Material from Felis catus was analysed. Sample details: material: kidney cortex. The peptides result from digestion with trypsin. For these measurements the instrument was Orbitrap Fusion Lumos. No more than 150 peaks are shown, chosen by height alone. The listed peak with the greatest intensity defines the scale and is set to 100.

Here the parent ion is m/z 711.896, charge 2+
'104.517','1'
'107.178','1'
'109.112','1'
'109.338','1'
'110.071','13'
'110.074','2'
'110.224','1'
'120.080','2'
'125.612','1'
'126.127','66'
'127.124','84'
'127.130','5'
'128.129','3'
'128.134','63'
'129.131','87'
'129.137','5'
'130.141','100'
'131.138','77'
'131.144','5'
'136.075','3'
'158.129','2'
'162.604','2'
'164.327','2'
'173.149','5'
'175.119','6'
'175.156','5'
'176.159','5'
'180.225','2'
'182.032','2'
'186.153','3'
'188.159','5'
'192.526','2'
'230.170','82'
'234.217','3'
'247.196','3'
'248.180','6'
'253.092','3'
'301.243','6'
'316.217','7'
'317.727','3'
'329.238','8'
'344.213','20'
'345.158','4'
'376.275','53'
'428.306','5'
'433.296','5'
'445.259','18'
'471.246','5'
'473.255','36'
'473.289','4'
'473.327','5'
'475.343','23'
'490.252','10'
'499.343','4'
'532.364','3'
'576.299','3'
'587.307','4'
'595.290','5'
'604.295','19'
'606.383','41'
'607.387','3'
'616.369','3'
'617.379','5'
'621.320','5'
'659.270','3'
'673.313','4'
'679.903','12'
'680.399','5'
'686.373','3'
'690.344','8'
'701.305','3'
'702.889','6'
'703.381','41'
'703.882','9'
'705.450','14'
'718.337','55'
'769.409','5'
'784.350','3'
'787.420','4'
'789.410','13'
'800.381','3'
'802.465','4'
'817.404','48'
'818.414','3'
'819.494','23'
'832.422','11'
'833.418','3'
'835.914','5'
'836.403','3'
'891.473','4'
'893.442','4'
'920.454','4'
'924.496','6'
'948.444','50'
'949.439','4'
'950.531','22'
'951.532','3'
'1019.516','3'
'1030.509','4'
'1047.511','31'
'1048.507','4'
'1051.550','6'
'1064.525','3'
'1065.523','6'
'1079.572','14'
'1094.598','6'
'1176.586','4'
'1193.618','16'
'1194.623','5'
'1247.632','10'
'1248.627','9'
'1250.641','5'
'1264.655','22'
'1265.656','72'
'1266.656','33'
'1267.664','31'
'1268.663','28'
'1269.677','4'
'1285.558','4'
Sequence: (tmt)-NEMNVMVK(tmt) (almost certain)
Modified residues: a TMT 6/10/11-plex tag on the N-terminus and a TMT 6/10/11-plex tag on K8 | Monoisotopic mass: 1421.7776 Da | Intensity explained: 70% | Cleavages seen: 7 of 7 | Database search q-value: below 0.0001 | Precursor neutral mass: 1421.777 Da | Stretches of unproven order: none
Marked peaks: reporter (130.141), reporter (129.131), reporter (127.124), tag ion (230.170), reporter (131.138), reporter (126.127), reporter (128.134), b4 (718.337), y1 (376.275), b6 (948.444), b5 (817.404), y3 (606.383), prec-NH3^2 (703.381), b2 (473.255), b7 (1047.511), y5 (819.494), y2 (475.343), y6 (950.531), b1 (344.213), b3 (604.295), a2 (445.259), y4 (705.450), y7 (1079.572), a5 (789.410), prec-NH3^2 M+1 (703.882), a4 (690.344), a1 (316.217), prec-H2O^2 (702.889), reporter (131.144), reporter (129.137), reporter (127.130), y5-NH3 (802.465), a6 (920.454), b7 M+1 (1048.507), MNV internal (345.158), b6 M+1 (949.439), a7 (1019.516), a3 (576.299), b5-NH3 (800.381), y6 M+1 (951.532), y3 M+1 (607.387), b5 M+1 (818.414), b4-NH3 (701.305), reporter (128.129)